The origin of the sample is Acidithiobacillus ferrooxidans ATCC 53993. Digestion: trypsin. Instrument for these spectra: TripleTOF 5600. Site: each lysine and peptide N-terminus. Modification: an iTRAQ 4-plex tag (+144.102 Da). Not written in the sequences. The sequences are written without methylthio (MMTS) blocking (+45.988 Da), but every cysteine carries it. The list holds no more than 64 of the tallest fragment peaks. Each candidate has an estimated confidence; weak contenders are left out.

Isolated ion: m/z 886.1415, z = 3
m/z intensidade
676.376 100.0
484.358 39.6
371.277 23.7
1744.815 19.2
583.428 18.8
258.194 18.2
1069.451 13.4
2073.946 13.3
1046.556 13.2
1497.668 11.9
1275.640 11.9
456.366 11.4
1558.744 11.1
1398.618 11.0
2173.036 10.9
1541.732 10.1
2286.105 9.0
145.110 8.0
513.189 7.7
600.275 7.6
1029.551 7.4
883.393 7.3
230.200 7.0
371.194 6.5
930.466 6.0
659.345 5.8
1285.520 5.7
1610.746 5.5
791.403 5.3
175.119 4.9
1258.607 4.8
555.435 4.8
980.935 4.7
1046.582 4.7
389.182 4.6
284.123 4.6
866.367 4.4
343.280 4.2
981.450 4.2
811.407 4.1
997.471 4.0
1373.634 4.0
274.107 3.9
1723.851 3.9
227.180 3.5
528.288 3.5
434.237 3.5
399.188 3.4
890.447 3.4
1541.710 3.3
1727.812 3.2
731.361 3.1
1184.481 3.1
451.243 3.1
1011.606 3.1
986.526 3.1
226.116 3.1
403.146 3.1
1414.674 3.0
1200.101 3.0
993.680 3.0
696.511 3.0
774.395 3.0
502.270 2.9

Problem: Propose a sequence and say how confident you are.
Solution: LLLVITDGEPADNDVRDPQYLR, very high, 99%

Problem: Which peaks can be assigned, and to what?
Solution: [(145.110, "cleaved tag"), (175.119, "y1"), (226.116, "internal-PQ"), (230.200, "a1"), (258.194, "b1"), (284.123, "internal-GEP"), (343.280, "a2"), (371.277, "b2"), (389.182, "internal-PQY"), (403.146, "internal-TDGE"), (434.237, "y3-NH3"), (456.366, "a3"), (484.358, "b3"), (513.189, "internal-PADND"), (555.435, "a4"), (583.428, "b4"), (659.345, "y5-NH3"), (676.376, "y5"), (696.511, "b5"), (731.361, "y12 2+"), (791.403, "y6"), (930.466, "y7-NH3"), (980.935, "y17 2+"), (1029.551, "y8-NH3"), (1046.582, "y8"), (1200.101, "y21 2+"), (1258.607, "y10-NH3"), (1275.640, "y10"), (1373.634, "y11-NH3"), (1541.732, "y13-NH3"), (1558.744, "y13"), (1727.812, "y15-NH3"), (1744.815, "y15"), (2073.946, "y18"), (2173.036, "y19"), (2286.105, "y20")]

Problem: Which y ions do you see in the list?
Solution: y1, y5, y6, y8, y10, y12, y13, y15, y17, y18, y19, y20 and y21.